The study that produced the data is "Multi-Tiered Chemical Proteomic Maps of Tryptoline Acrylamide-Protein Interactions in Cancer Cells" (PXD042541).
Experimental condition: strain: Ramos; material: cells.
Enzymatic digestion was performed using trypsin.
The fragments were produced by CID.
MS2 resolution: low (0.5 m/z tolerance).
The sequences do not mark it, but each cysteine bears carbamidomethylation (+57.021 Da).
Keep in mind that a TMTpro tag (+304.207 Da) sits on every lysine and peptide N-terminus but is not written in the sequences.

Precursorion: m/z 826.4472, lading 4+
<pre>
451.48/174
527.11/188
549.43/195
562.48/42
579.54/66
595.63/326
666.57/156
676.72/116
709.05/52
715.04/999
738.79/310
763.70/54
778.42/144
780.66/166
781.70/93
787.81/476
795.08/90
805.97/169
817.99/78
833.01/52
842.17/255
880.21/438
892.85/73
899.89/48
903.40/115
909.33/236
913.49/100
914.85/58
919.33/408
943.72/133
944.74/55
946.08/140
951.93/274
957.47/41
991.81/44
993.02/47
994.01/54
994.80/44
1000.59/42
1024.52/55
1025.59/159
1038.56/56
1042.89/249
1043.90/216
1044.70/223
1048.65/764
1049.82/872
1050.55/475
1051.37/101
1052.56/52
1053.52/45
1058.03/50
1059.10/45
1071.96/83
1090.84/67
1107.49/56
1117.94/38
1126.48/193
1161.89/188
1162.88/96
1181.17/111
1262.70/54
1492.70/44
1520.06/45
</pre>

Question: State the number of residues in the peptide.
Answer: Number of residues: 18.

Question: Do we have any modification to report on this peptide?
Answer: No.

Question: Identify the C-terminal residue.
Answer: K (lysine).

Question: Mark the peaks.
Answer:
  451.48 y1
  579.54 y2
  666.57 y3
  780.66 y4
  943.72 y5
  1090.84 y6
  1161.89 y7
  817.99 y11(2+)
  1126.48 y14(2+)
  919.33 y16(3+)
  549.43 b2
  527.11 b4(2+)
  892.85 b8(2+)
  676.72 b10(3+)
  1071.96 b11(2+)
  715.04 b11(3+)
  1107.49 b12(2+)
  738.79 b12(3+)
  787.81 b13(3+)
  842.17 b14(3+)
  880.21 b15(3+)
  562.48 y2-NH3
  781.70 y4 iso1
  944.74 y5 iso1
  1162.88 y7 iso1

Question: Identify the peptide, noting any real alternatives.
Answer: EDAKPSKDNEDAFYNSQK (0.99)

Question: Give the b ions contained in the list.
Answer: b2, b4, b8, b10, b11, b12, b13, b14 and b15.

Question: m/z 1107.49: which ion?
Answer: Ion b12(2+) is the peak at m/z 1107.49: the first 12 residues (EDAKPSKDNEDA), charge 2+.

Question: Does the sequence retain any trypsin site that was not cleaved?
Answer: 1, after K7.